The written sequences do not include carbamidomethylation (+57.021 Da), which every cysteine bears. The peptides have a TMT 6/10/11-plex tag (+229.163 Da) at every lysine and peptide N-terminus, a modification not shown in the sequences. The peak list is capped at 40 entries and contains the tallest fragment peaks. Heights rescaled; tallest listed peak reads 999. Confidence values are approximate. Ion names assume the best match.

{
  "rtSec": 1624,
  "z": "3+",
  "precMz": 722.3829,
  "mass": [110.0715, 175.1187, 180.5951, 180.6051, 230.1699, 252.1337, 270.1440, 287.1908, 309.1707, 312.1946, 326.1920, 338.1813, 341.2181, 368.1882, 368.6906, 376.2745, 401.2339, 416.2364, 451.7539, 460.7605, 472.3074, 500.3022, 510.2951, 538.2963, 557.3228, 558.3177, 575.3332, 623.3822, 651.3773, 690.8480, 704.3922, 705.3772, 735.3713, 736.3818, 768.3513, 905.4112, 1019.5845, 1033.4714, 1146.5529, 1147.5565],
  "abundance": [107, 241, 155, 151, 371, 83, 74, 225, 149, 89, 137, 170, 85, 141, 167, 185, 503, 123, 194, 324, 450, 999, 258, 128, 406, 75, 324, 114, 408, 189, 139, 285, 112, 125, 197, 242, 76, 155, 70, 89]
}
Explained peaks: 175.1187 [y1] | 768.3513 [y6] | 905.4112 [y7] | 1033.4714 [y8] | 1146.5529 [y9] | 538.2963 [b3] | 651.3773 [b4] | 326.1920 [b4^2+] | 460.7605 [b7^2+] | 1019.5845 [b8] | 510.2951 [b8^2+] | 416.2364 [b6-18^2+] | 451.7539 [b7-18^2+] | 623.3822 [a4] | 252.1337 [PTA-18 internal] | 270.1440 [PTA internal] | 341.2181 [VIQ internal] | 110.0715 [imm. H] | 230.1699 [whole tag] | 1147.5565 [y9 13C]
Rank 1: NHGIPTAVIQHTEFTDR
Assignment confidence: almost certain, 98%
Chemical formula: C92[13C]4H150N27[15N]O29; Monoisotopic mass: 2164.1228 Da; Mass error: +1.9 ppm; Intensity explained: 41%; Bonds covered: 8 of 16; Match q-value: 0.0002; Protein match: Phosphoribosylglycinamide formyltransferase (purN, A0A6P1ZHU8); Protein positions: 48-64; Observed mass: 2164.127 Da

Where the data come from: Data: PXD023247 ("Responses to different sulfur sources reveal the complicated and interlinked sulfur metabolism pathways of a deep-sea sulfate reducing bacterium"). Organism(s): Oceanidesulfovibrio marinus. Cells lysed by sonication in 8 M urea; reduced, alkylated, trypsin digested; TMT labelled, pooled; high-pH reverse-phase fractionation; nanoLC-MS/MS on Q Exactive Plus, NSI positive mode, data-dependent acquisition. Conditions of this sample: run type: fraction series; strain: CS1; material: cells. Peptides were generated by digestion with trypsin. Acquisition: HCD on Q Exactive Plus.